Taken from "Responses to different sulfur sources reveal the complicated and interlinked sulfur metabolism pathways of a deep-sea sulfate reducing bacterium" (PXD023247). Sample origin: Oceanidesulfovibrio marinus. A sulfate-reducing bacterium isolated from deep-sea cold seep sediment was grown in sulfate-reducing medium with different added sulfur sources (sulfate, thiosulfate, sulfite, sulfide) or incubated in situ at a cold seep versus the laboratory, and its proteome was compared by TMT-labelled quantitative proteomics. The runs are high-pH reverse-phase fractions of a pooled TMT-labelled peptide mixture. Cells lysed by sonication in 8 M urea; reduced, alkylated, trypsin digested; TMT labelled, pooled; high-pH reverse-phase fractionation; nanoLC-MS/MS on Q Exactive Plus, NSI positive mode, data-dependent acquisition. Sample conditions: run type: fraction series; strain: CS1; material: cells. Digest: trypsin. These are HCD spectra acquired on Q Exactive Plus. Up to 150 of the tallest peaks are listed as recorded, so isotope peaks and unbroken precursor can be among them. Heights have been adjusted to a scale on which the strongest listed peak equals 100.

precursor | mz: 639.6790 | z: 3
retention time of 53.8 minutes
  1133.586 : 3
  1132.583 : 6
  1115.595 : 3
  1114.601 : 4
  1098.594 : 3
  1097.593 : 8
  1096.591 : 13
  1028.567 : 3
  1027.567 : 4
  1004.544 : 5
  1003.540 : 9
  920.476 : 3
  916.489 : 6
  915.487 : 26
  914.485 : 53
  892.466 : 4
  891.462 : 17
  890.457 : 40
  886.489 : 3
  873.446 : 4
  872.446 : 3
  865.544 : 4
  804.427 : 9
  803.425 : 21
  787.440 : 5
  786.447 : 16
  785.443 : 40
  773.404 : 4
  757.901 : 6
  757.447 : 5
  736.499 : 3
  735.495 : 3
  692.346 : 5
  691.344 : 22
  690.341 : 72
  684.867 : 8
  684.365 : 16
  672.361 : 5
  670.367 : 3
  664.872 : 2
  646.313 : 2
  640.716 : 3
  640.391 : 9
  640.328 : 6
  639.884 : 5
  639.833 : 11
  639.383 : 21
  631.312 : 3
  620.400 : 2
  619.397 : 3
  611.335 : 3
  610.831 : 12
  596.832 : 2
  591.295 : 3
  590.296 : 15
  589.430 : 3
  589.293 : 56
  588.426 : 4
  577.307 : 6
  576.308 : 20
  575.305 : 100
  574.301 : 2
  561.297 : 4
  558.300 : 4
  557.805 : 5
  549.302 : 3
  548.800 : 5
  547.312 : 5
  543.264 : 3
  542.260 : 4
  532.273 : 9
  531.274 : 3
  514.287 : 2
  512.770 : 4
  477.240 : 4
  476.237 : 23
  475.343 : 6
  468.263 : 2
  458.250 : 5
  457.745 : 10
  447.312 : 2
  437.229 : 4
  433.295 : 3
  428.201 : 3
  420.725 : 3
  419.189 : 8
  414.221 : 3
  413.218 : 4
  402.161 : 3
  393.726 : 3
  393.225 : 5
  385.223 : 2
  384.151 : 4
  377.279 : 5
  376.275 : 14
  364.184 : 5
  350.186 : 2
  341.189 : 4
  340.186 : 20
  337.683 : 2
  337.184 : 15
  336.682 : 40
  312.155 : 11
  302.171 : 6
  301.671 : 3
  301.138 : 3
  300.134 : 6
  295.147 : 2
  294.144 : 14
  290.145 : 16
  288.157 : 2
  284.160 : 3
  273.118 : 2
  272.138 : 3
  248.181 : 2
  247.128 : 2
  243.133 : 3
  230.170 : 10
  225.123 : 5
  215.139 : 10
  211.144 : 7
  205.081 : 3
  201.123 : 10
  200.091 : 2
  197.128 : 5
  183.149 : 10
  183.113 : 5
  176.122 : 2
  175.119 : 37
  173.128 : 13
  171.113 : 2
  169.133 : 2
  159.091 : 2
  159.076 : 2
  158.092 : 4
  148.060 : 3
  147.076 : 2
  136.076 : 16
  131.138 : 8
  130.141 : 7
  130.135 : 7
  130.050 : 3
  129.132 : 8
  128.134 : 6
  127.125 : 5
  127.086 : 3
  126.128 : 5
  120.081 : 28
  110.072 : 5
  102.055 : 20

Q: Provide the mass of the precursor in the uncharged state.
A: 1916.015 Da = 3 × (m/z − 1.00728).

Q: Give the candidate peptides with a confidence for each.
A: (+229.16)-MDVPIEISITGIEDR - almost certain

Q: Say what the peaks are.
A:
m/z 175.119: y1
m/z 290.145: y2
m/z 419.189: y3
m/z 532.273: y4
m/z 589.293: y5
m/z 690.341: y6
m/z 803.425: y7
m/z 890.457: y8
m/z 1003.540: y9
m/z 1132.583: y10
m/z 476.237: b2
m/z 575.305: b3
m/z 672.361: b4
m/z 785.443: b5
m/z 914.485: b6
m/z 1027.567: b7
m/z 1114.601: b8
m/z 158.092: y1-NH3
m/z 272.138: y2-H2O
m/z 273.118: y2-NH3
m/z 402.161: y3-NH3
m/z 872.446: y8-H2O
m/z 1096.591: b8-H2O
m/z 547.312: a3
m/z 757.447: a5
m/z 886.489: a6
m/z 159.076: TG internal
m/z 169.133: VP-CO internal
m/z 171.113: GI internal
m/z 173.128: IS-CO internal
m/z 183.113: IS-H2O internal
m/z 183.149: PI-CO internal
m/z 197.128: VP internal
m/z 201.123: IS internal
m/z 211.144: PI internal
m/z 215.139: IT internal
m/z 225.123: IE-H2O internal
m/z 243.133: IE internal
m/z 284.160: SIT-H2O internal
m/z 302.171: SIT internal
m/z 312.155: DVP internal
m/z 340.186: PIE internal
m/z 102.055: E immonium
m/z 230.170: whole tag
m/z 126.128: tag reporter
m/z 127.125: tag reporter
m/z 128.134: tag reporter
m/z 129.132: tag reporter
m/z 130.135: tag reporter
m/z 130.141: tag reporter
m/z 131.138: tag reporter
m/z 176.122: y1 13C
m/z 341.189: PIE internal 13C
m/z 477.240: b2 13C
m/z 576.308: b3 13C
m/z 577.307: b3 13C2
m/z 590.296: y5 13C
m/z 591.295: y5 13C2
m/z 691.344: y6 13C
m/z 692.346: y6 13C2
m/z 786.447: b5 13C
m/z 804.427: y7 13C
m/z 891.462: y8 13C
m/z 892.466: y8 13C2
m/z 915.487: b6 13C
m/z 916.489: b6 13C2
m/z 1004.544: y9 13C
m/z 1028.567: b7 13C
m/z 1097.593: b8-H2O 13C
m/z 1098.594: b8-H2O 13C2
m/z 1115.595: b8 13C
m/z 1133.586: y10 13C

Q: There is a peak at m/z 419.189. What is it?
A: m/z 419.189, ion y3, the last 3 residues (EDR), charge 1+.

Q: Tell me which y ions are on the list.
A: y1, y2, y3, y4, y5, y6, y7, y8, y9 and y10.